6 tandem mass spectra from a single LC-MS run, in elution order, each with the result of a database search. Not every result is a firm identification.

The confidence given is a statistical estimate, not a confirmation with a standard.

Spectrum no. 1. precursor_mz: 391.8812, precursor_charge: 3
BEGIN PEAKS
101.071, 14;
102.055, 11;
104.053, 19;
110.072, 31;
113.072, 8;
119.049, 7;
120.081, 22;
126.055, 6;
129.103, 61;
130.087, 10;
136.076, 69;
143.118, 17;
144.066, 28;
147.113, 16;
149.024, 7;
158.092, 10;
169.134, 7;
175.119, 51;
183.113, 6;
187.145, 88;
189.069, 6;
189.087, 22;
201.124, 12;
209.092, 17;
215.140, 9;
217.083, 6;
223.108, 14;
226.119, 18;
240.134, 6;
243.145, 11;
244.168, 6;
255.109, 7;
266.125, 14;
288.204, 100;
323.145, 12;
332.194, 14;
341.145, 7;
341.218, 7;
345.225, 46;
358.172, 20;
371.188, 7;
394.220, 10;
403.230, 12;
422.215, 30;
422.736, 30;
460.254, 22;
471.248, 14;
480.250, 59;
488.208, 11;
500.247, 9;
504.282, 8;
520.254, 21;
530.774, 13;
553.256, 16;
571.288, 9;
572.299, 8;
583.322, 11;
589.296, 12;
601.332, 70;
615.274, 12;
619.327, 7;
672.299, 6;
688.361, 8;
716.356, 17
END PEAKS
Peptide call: TLNKDPTDIR with an M+1 precursor (99%)
Backbone bonds with an ion: 8 of 9 | From protein: FAD-binding PCMH-type domain-containing protein (DPMN_053546, A0A9D4CMA9)
Peak annotations:
BEGIN PEAKS
101.071, 14 = unknown;
102.055, 11 = unknown;
104.053, 19 = unknown;
110.072, 31 = unknown;
113.072, 8 = unknown;
119.049, 7 = unknown;
120.081, 22 = unknown;
126.055, 6 = unknown;
129.103, 61 = unknown;
130.087, 10 = unknown;
136.076, 69 = unknown;
143.118, 17 = unknown;
144.066, 28 = unknown;
147.113, 16 = unknown;
149.024, 7 = unknown;
158.092, 10 = y1-17;
169.134, 7 = unknown;
175.119, 51 = y1;
183.113, 6 = unknown;
187.145, 88 = a2;
189.069, 6 = unknown;
189.087, 22 = unknown;
201.124, 12 = unknown;
209.092, 17 = unknown;
215.140, 9 = b2;
217.083, 6 = unknown;
223.108, 14 = unknown;
226.119, 18 = unknown;
240.134, 6 = unknown;
243.145, 11 = unknown;
244.168, 6 = unknown;
255.109, 7 = unknown;
266.125, 14 = unknown;
288.204, 100 = y2;
323.145, 12 = unknown;
332.194, 14 = unknown;
341.145, 7 = unknown;
341.218, 7 = unknown;
345.225, 46 = unknown;
358.172, 20 = int NKD;
371.188, 7 = unknown;
394.220, 10 = unknown;
403.230, 12 = y3;
422.215, 30 = unknown;
422.736, 30 = y7^2+;
460.254, 22 = unknown;
471.248, 14 = unknown;
480.250, 59 = unknown;
488.208, 11 = unknown;
500.247, 9 = unknown;
504.282, 8 = y4;
520.254, 21 = unknown;
530.774, 13 = unknown;
553.256, 16 = unknown;
571.288, 9 = unknown;
572.299, 8 = b5;
583.322, 11 = y5-18;
589.296, 12 = unknown;
601.332, 70 = y5;
615.274, 12 = unknown;
619.327, 7 = unknown;
672.299, 6 = unknown;
688.361, 8 = unknown;
716.356, 17 = y6
END PEAKS

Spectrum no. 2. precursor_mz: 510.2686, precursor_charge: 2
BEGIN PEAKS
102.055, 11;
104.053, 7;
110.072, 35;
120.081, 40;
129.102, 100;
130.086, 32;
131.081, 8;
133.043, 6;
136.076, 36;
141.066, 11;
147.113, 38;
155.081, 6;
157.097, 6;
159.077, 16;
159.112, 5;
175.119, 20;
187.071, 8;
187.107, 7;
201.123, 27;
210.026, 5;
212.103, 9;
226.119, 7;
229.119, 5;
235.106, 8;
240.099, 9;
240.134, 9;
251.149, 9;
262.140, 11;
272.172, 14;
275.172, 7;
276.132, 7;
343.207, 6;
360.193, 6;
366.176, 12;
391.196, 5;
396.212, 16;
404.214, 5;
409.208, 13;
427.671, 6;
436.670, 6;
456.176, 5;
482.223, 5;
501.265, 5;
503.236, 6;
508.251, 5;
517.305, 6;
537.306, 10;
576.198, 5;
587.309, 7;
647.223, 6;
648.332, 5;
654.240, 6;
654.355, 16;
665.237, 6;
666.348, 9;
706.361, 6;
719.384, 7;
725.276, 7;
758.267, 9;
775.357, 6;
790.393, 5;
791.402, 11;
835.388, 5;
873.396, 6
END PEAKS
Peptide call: DLHHLEGAK (99%)
Precursor error: +3.0 ppm | Backbone bonds with an ion: 6 of 8 | From protein: EF-hand domain-containing protein (DPMN_065614, A0A9D3YXI5)
Peak annotations:
BEGIN PEAKS
102.055, 11 = imm E;
104.053, 7 = unknown;
110.072, 35 = imm H;
120.081, 40 = unknown;
129.102, 100 = y1-18;
130.086, 32 = y1-17;
131.081, 8 = unknown;
133.043, 6 = unknown;
136.076, 36 = unknown;
141.066, 11 = unknown;
147.113, 38 = y1;
155.081, 6 = unknown;
157.097, 6 = unknown;
159.077, 16 = unknown;
159.112, 5 = unknown;
175.119, 20 = unknown;
187.071, 8 = unknown;
187.107, 7 = unknown;
201.123, 27 = a2;
210.026, 5 = unknown;
212.103, 9 = unknown;
226.119, 7 = unknown;
229.119, 5 = b2;
235.106, 8 = unknown;
240.099, 9 = unknown;
240.134, 9 = unknown;
251.149, 9 = unknown;
262.140, 11 = unknown;
272.172, 14 = unknown;
275.172, 7 = y3;
276.132, 7 = unknown;
343.207, 6 = unknown;
360.193, 6 = unknown;
366.176, 12 = b3;
391.196, 5 = unknown;
396.212, 16 = y7^2+;
404.214, 5 = y4;
409.208, 13 = unknown;
427.671, 6 = unknown;
436.670, 6 = unknown;
456.176, 5 = unknown;
482.223, 5 = unknown;
501.265, 5 = parent-18^2+;
503.236, 6 = b4;
508.251, 5 = unknown;
517.305, 6 = unknown;
537.306, 10 = unknown;
576.198, 5 = unknown;
587.309, 7 = unknown;
647.223, 6 = unknown;
648.332, 5 = unknown;
654.240, 6 = unknown;
654.355, 16 = y6;
665.237, 6 = unknown;
666.348, 9 = unknown;
706.361, 6 = unknown;
719.384, 7 = unknown;
725.276, 7 = unknown;
758.267, 9 = unknown;
775.357, 6 = unknown;
790.393, 5 = unknown;
791.402, 11 = unknown;
835.388, 5 = unknown;
873.396, 6 = unknown
END PEAKS

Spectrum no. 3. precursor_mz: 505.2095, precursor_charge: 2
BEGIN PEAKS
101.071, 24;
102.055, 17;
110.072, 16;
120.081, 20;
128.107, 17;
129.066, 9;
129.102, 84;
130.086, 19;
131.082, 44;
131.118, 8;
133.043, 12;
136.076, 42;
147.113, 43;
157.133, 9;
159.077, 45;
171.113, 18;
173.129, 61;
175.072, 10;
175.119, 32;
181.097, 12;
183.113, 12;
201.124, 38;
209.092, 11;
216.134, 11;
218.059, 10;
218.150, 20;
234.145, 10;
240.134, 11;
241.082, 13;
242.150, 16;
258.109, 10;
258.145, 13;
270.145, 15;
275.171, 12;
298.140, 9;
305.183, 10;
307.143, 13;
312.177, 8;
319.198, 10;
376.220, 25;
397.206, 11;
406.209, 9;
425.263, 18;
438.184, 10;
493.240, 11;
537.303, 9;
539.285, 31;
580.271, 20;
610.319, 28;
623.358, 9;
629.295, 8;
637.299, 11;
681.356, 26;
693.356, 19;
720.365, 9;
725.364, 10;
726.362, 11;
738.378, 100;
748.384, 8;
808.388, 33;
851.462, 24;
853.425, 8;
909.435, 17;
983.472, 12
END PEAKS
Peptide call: C(+57.02)GYTMYSK (75%); something else (25%)
Peak annotations:
BEGIN PEAKS
101.071, 24 = unknown;
102.055, 17 = unknown;
110.072, 16 = unknown;
120.081, 20 = unknown;
128.107, 17 = unknown;
129.066, 9 = unknown;
129.102, 84 = y1-18;
130.086, 19 = y1-17;
131.082, 44 = unknown;
131.118, 8 = unknown;
133.043, 12 = a1;
136.076, 42 = imm Y;
147.113, 43 = y1;
157.133, 9 = unknown;
159.077, 45 = unknown;
171.113, 18 = unknown;
173.129, 61 = unknown;
175.072, 10 = unknown;
175.119, 32 = unknown;
181.097, 12 = unknown;
183.113, 12 = unknown;
201.124, 38 = unknown;
209.092, 11 = unknown;
216.134, 11 = y2-18;
218.059, 10 = b2;
218.150, 20 = unknown;
234.145, 10 = y2;
240.134, 11 = unknown;
241.082, 13 = unknown;
242.150, 16 = unknown;
258.109, 10 = unknown;
258.145, 13 = unknown;
270.145, 15 = unknown;
275.171, 12 = unknown;
298.140, 9 = unknown;
305.183, 10 = unknown;
307.143, 13 = unknown;
312.177, 8 = unknown;
319.198, 10 = unknown;
376.220, 25 = unknown;
397.206, 11 = y3;
406.209, 9 = unknown;
425.263, 18 = unknown;
438.184, 10 = unknown;
493.240, 11 = unknown;
537.303, 9 = unknown;
539.285, 31 = unknown;
580.271, 20 = unknown;
610.319, 28 = unknown;
623.358, 9 = unknown;
629.295, 8 = y5;
637.299, 11 = unknown;
681.356, 26 = unknown;
693.356, 19 = unknown;
720.365, 9 = unknown;
725.364, 10 = unknown;
726.362, 11 = unknown;
738.378, 100 = unknown;
748.384, 8 = unknown;
808.388, 33 = unknown;
851.462, 24 = unknown;
853.425, 8 = unknown;
909.435, 17 = unknown;
983.472, 12 = unknown
END PEAKS

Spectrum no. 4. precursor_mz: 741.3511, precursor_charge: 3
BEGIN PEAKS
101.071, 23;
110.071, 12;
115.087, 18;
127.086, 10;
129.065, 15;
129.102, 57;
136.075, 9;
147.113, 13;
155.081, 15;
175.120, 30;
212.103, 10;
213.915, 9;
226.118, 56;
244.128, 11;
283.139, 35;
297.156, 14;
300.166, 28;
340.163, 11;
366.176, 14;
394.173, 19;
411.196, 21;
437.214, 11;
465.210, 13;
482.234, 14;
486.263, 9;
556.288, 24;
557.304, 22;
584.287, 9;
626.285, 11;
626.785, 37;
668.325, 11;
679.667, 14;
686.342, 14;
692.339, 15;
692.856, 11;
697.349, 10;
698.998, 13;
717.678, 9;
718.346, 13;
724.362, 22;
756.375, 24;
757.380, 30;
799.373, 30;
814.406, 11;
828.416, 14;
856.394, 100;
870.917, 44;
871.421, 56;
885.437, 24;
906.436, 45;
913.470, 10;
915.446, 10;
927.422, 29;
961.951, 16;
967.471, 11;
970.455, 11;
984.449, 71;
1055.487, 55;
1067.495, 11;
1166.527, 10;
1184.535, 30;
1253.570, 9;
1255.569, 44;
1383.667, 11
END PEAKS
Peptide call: (+43.01)-AAGAPAGGDKKAEAGAGGGEFSFR (80%); something else (20%)
Peak annotations:
BEGIN PEAKS
101.071, 23 = int AG-28;
110.071, 12 = unknown;
115.087, 18 = unknown;
127.086, 10 = unknown;
129.065, 15 = int AG;
129.102, 57 = unknown;
136.075, 9 = unknown;
147.113, 13 = unknown;
155.081, 15 = unknown;
175.120, 30 = y1;
212.103, 10 = unknown;
213.915, 9 = unknown;
226.118, 56 = int GAP;
244.128, 11 = int DK;
283.139, 35 = int PAGG;
297.156, 14 = int AGAP;
300.166, 28 = unknown;
340.163, 11 = unknown;
366.176, 14 = unknown;
394.173, 19 = unknown;
411.196, 21 = b5;
437.214, 11 = unknown;
465.210, 13 = unknown;
482.234, 14 = b6;
486.263, 9 = unknown;
556.288, 24 = y4;
557.304, 22 = unknown;
584.287, 9 = b13^2+;
626.285, 11 = unknown;
626.785, 37 = unknown;
668.325, 11 = unknown;
679.667, 14 = y22^3+;
686.342, 14 = unknown;
692.339, 15 = y14^2+;
692.856, 11 = unknown;
697.349, 10 = unknown;
698.998, 13 = unknown;
717.678, 9 = unknown;
718.346, 13 = unknown;
724.362, 22 = unknown;
756.375, 24 = y15^2+;
757.380, 30 = unknown;
799.373, 30 = y7;
814.406, 11 = unknown;
828.416, 14 = unknown;
856.394, 100 = y8;
870.917, 44 = y18^2+;
871.421, 56 = y18^2+ isotope;
885.437, 24 = unknown;
906.436, 45 = y19^2+;
913.470, 10 = unknown;
915.446, 10 = unknown;
927.422, 29 = y9;
961.951, 16 = unknown;
967.471, 11 = unknown;
970.455, 11 = unknown;
984.449, 71 = y10;
1055.487, 55 = y11;
1067.495, 11 = unknown;
1166.527, 10 = y12-18;
1184.535, 30 = y12;
1253.570, 9 = unknown;
1255.569, 44 = y13;
1383.667, 11 = y14
END PEAKS

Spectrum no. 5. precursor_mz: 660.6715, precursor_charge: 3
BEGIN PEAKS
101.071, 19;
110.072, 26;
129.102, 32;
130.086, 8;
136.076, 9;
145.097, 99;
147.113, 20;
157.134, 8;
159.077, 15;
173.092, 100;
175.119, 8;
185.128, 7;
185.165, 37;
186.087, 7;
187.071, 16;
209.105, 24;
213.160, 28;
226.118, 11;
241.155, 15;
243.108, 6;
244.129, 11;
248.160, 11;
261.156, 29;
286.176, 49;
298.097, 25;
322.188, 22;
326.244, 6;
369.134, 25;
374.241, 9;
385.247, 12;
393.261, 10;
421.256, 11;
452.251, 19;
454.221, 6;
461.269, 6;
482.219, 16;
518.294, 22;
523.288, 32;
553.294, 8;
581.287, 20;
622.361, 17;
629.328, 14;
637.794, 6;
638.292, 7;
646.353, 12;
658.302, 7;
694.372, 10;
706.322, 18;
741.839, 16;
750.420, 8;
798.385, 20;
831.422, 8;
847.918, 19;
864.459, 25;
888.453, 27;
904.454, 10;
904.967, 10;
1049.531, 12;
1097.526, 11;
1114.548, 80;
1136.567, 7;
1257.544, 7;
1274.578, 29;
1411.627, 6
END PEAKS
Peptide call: TAIVIGHC(+71.04)PEGGQQGSLNK (70%); something else (30%)
Peak annotations:
BEGIN PEAKS
101.071, 19 = imm Q;
110.072, 26 = imm H;
129.102, 32 = y1-18;
130.086, 8 = y1-17;
136.076, 9 = unknown;
145.097, 99 = a2;
147.113, 20 = y1;
157.134, 8 = int AI-28;
159.077, 15 = int EG-28;
173.092, 100 = b2;
175.119, 8 = unknown;
185.128, 7 = int AI;
185.165, 37 = int IV-28;
186.087, 7 = int GQ;
187.071, 16 = int EG;
209.105, 24 = unknown;
213.160, 28 = int IV;
226.118, 11 = unknown;
241.155, 15 = unknown;
243.108, 6 = int GGQ;
244.129, 11 = y2-17;
248.160, 11 = unknown;
261.156, 29 = y2;
286.176, 49 = b3;
298.097, 25 = unknown;
322.188, 22 = unknown;
326.244, 6 = int IVI;
369.134, 25 = int GHC(+71.04);
374.241, 9 = y3;
385.247, 12 = b4;
393.261, 10 = unknown;
421.256, 11 = unknown;
452.251, 19 = unknown;
454.221, 6 = unknown;
461.269, 6 = y4;
482.219, 16 = int IGHC(+71.04);
518.294, 22 = y5;
523.288, 32 = unknown;
553.294, 8 = unknown;
581.287, 20 = unknown;
622.361, 17 = unknown;
629.328, 14 = y6-17;
637.794, 6 = unknown;
638.292, 7 = unknown;
646.353, 12 = y6;
658.302, 7 = unknown;
694.372, 10 = unknown;
706.322, 18 = unknown;
741.839, 16 = y14^2+;
750.420, 8 = unknown;
798.385, 20 = y15^2+;
831.422, 8 = unknown;
847.918, 19 = y16^2+;
864.459, 25 = unknown;
888.453, 27 = y9;
904.454, 10 = y17^2+;
904.967, 10 = unknown;
1049.531, 12 = unknown;
1097.526, 11 = y11-17;
1114.548, 80 = y11;
1136.567, 7 = unknown;
1257.544, 7 = unknown;
1274.578, 29 = unknown;
1411.627, 6 = unknown
END PEAKS

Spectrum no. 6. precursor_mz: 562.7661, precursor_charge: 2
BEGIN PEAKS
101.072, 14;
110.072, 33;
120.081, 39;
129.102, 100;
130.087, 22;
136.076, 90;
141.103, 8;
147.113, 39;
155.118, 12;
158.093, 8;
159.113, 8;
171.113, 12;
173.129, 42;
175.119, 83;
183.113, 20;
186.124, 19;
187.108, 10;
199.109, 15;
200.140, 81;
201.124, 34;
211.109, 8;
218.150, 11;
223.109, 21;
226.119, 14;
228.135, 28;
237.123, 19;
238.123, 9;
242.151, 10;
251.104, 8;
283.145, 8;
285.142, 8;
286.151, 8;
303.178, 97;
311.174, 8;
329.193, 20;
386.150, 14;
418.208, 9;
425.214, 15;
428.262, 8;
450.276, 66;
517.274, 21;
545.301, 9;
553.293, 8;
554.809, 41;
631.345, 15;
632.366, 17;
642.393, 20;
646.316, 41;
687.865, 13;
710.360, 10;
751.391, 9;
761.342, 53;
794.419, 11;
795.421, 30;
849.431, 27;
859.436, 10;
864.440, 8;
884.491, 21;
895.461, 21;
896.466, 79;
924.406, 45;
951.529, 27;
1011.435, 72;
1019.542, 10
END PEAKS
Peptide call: ISYDEVN(+0.98)QR (99%)
Precursor error: +2.7 ppm | Backbone bonds with an ion: 8 of 8 | From protein: Mammalian ependymin-related protein 1 (DPMN_088272, A0A9D4KTT8)
Peak annotations:
BEGIN PEAKS
101.072, 14 = imm Q;
110.072, 33 = unknown;
120.081, 39 = unknown;
129.102, 100 = unknown;
130.087, 22 = unknown;
136.076, 90 = imm Y;
141.103, 8 = unknown;
147.113, 39 = unknown;
155.118, 12 = unknown;
158.093, 8 = y1-17;
159.113, 8 = unknown;
171.113, 12 = unknown;
173.129, 42 = a2;
175.119, 83 = y1;
183.113, 20 = b2-18;
186.124, 19 = unknown;
187.108, 10 = unknown;
199.109, 15 = unknown;
200.140, 81 = unknown;
201.124, 34 = b2;
211.109, 8 = unknown;
218.150, 11 = unknown;
223.109, 21 = unknown;
226.119, 14 = unknown;
228.135, 28 = unknown;
237.123, 19 = unknown;
238.123, 9 = unknown;
242.151, 10 = unknown;
251.104, 8 = unknown;
283.145, 8 = unknown;
285.142, 8 = unknown;
286.151, 8 = y2-17;
303.178, 97 = y2;
311.174, 8 = unknown;
329.193, 20 = unknown;
386.150, 14 = unknown;
418.208, 9 = y3;
425.214, 15 = unknown;
428.262, 8 = unknown;
450.276, 66 = unknown;
517.274, 21 = y4;
545.301, 9 = unknown;
553.293, 8 = unknown;
554.809, 41 = unknown;
631.345, 15 = unknown;
632.366, 17 = unknown;
642.393, 20 = unknown;
646.316, 41 = y5;
687.865, 13 = unknown;
710.360, 10 = unknown;
751.391, 9 = unknown;
761.342, 53 = y6;
794.419, 11 = unknown;
795.421, 30 = unknown;
849.431, 27 = unknown;
859.436, 10 = unknown;
864.440, 8 = unknown;
884.491, 21 = unknown;
895.461, 21 = unknown;
896.466, 79 = unknown;
924.406, 45 = y7;
951.529, 27 = unknown;
1011.435, 72 = y8;
1019.542, 10 = unknown
END PEAKS

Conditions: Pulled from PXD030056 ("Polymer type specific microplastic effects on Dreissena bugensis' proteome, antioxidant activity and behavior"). The specimen is from Dreissena rostriformis bugensis. Conditions of this sample: material: digestive gland. The proteins had been digested by trypsin. The peptides were measured on Q Exactive HF-X.